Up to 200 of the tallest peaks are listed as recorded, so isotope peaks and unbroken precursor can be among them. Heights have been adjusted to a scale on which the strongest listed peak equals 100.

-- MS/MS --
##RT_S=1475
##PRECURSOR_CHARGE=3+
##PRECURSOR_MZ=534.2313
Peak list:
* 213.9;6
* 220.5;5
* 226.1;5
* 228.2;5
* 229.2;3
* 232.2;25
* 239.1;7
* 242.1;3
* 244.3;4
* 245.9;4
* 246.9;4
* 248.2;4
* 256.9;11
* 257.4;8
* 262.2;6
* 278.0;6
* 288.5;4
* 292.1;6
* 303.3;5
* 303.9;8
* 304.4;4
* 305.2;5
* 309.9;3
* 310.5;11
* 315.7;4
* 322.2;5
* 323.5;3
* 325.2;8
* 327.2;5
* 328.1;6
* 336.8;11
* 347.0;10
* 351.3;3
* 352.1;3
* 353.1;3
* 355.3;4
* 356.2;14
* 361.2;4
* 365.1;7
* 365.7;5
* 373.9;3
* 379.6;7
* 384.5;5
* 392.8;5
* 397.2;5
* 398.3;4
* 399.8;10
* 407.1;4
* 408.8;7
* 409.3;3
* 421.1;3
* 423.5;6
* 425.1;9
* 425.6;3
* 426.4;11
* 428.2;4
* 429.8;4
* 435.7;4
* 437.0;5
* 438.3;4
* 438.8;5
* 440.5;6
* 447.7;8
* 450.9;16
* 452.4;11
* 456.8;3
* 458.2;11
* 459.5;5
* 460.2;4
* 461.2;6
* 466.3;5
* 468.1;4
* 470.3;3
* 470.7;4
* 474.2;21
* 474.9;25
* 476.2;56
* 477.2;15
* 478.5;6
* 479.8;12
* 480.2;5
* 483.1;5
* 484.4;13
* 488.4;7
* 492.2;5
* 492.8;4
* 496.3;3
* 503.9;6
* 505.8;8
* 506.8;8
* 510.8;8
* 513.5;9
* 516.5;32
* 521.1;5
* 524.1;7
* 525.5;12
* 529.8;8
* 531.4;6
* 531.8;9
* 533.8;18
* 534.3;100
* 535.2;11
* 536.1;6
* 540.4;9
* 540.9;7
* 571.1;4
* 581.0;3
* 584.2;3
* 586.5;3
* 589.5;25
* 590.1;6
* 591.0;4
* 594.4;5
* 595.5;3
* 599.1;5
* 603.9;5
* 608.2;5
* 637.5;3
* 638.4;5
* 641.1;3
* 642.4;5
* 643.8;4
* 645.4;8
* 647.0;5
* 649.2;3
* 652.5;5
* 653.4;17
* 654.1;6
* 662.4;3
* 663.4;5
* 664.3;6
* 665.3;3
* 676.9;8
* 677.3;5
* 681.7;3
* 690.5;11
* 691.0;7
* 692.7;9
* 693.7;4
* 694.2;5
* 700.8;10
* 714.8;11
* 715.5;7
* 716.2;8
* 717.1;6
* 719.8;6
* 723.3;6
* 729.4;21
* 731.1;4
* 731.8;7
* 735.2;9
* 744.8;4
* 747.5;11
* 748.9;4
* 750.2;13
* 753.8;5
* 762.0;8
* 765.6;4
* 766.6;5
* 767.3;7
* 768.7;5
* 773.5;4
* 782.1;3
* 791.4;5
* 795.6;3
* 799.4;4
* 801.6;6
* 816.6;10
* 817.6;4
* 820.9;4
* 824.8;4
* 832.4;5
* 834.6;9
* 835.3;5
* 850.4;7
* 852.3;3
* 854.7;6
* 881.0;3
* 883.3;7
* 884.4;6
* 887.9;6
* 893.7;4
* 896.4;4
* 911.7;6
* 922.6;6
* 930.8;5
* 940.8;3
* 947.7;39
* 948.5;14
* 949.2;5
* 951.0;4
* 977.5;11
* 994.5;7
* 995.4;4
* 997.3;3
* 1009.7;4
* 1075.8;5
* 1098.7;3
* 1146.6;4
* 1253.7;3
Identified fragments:
ion	m/z
y2+	232.2
b7++	384.5
y9++	474.9
y4+	476.2
y4+ M+1	477.2
b10++	506.8
y5+	589.5
b6+	653.4
y6+	690.5
y7+	747.5
b7+	767.3
y8+	834.6
Potential peptides:
#1 GDHDVENSGTIEDGR (0.99)
Molecular formula: C62H97N21O29
Mass error: -2.5 ppm
Matched intensity: 14%

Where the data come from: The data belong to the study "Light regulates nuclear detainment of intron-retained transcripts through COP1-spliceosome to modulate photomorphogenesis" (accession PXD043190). Sample origin: Arabidopsis thaliana. The sample: genotype: DCS4 overexpression (Flag tag); treatment: immunoprecipitation bait DCS4 (Flag tag). The proteins underwent trypsin digestion. Mass spectrometer Orbitrap Fusion, fragmentation HCD. Fragment tolerance: 0.5 m/z.